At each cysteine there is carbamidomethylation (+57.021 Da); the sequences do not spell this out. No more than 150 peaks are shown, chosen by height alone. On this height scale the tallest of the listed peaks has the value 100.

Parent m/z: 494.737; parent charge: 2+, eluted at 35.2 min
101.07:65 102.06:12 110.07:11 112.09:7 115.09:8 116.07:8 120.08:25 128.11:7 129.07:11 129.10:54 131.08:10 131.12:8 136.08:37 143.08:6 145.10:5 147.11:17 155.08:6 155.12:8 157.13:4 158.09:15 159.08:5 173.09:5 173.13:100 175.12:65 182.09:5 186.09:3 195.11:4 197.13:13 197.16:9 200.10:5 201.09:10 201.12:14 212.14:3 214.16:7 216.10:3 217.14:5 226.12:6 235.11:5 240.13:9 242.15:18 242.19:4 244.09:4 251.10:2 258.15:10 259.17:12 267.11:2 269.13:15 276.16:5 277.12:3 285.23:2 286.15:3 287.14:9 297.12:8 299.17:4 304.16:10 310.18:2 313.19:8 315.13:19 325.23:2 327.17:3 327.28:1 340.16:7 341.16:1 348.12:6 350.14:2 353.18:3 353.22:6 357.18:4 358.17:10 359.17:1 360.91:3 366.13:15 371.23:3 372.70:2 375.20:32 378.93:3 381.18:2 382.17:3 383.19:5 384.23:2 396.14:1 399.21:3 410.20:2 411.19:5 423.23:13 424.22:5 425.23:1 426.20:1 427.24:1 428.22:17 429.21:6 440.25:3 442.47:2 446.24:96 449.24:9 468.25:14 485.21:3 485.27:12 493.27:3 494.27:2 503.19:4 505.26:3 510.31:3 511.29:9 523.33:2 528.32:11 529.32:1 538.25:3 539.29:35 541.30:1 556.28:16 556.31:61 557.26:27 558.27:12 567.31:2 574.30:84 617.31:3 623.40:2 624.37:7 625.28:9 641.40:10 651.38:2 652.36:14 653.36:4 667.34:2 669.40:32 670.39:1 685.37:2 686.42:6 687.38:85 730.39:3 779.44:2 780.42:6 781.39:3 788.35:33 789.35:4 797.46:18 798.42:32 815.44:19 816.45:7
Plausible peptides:
1) TVYSDFEK: 99%
Chemical formula: C45H65N9O16
Backbone bonds with an ion: 5 of 7
Stretches of unproven order: T1-V2, S4-D5
Peaks accounted for:
y1 +K 147.11
y2 +E 276.16
y3 +F 423.23
y5 +SD 625.28
y6 +Y 788.35
b2 +TV 201.12
y1-H2O 129.10
y2-H2O 258.15
a2 173.13
E immonium 102.06
F immonium 120.08
Y immonium 136.08
y6 M+1 789.35
Likely also present: KIENALQLQAAER [z=3] - y1 175.12, b2 242.19, y2 304.16, b3 371.23, y3 375.20, y4 446.24, b4 485.27, b5 556.31, y5 574.30, b6 669.40, y6 687.38, b7 797.46, y7 815.44

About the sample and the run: Recorded for this sample: material: cell pellet. The enzyme used for digestion was trypsin. MS/MS acquired on Q Exactive.